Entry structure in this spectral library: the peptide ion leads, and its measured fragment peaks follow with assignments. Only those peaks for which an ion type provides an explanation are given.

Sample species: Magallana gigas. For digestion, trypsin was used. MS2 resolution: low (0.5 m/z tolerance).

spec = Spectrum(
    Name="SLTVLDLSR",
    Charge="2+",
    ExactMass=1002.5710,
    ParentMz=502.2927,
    mz=np.array([173.13, 175.22, 201.13, 262.19, 274.26, 375.32, 383.29, 401.31, 490.30, 491.31, 493.23, 514.34, 603.25, 611.42, 702.38, 742.44, 803.46, 829.45]),
    rel=np.array([6, 2, 7, 4, 2, 2, 9, 6, 18, 3, 100, 4, 22, 3, 10, 4, 33, 2]),
    assignment=["a2", "y1", "b2", "y2", "a3", "y3", "b4-H2O", "b4", "y4", "y4 isotope", "p-H2O²⁺", "b5", "y5", "b6-H2O", "y6", "b7", "y7", "b8"]
)
Confidence: very high

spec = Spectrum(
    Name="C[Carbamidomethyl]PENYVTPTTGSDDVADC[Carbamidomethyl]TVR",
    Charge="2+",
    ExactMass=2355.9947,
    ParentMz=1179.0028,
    mz=np.array([535.28, 636.21, 647.35, 650.44, 664.27, 721.38, 735.42, 745.35, 746.34, 763.43, 820.43, 846.35, 847.35, 848.32, 864.39, 865.49, 935.46, 1050.49, 1062.63, 1137.60, 1170.10, 1194.54, 1195.66, 1295.60, 1296.60, 1396.66, 1475.80, 1476.70, 1493.68, 1494.69, 1576.78, 1594.73, 1595.72, 1693.85, 1694.87, 1982.85, 1983.75]),
    rel=np.array([5, 3, 9, 4, 4, 9, 3, 5, 11, 14, 7, 13, 15, 3, 12, 5, 6, 4, 3, 4, 6, 11, 6, 7, 3, 3, 4, 5, 100, 49, 4, 56, 32, 12, 11, 3, 3]),
    assignment=["y4", "a5", "b5-NH3", "y5", "b5", "y6", "a6", "b6-H2O", "b6-NH3", "b6", "y7", "b7-H2O", "b7-NH3", "b7-NH3 isotope", "b7", "b7 isotope", "y8", "y9", "b9", "y10", "p-H2O²⁺", "y11", "y11 isotope", "y12", "y12 isotope", "y13", "y14-H2O", "y14-NH3", "y14", "y14 isotope", "y15-H2O", "y15", "y15 isotope", "y16", "y16 isotope", "b18", "b18 isotope"]
)
Confidence: very high

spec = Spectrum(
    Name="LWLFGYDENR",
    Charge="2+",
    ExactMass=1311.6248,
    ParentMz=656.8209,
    mz=np.array([272.24, 300.22, 413.34, 414.33, 507.36, 533.24, 560.32, 589.38, 600.48, 617.26, 618.32, 647.63, 696.39, 697.42, 753.36, 754.36, 780.46, 781.49, 900.40, 901.36, 1013.47, 1014.45]),
    rel=np.array([16, 55, 32, 8, 13, 22, 22, 7, 17, 12, 6, 50, 21, 7, 91, 21, 12, 6, 100, 35, 96, 41]),
    assignment=["a2", "b2", "b3", "b3 isotope", "y8²⁺", "y4", "b4", "a5", "y9²⁺", "b5", "b5 isotope", "p-H2O²⁺", "y5", "y5 isotope", "y6", "y6 isotope", "b6", "b6 isotope", "y7", "y7 isotope", "y8", "y8 isotope"]
)
Confidence: very high

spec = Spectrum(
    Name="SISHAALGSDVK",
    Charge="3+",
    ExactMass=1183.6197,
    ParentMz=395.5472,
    mz=np.array([147.07, 173.10, 201.10, 246.18, 309.85, 331.77, 340.81, 369.41, 470.33, 492.86, 505.21, 506.18, 567.22, 618.31]),
    rel=np.array([2, 15, 9, 8, 3, 9, 5, 2, 13, 100, 13, 3, 5, 3]),
    assignment=["y1", "a2", "b2", "y2", "y6²⁺", "b7-H2O²⁺", "b7²⁺", "b8²⁺", "b10²⁺", "y10²⁺", "y5", "y5 isotope", "b6", "y6"]
)
Confidence: very high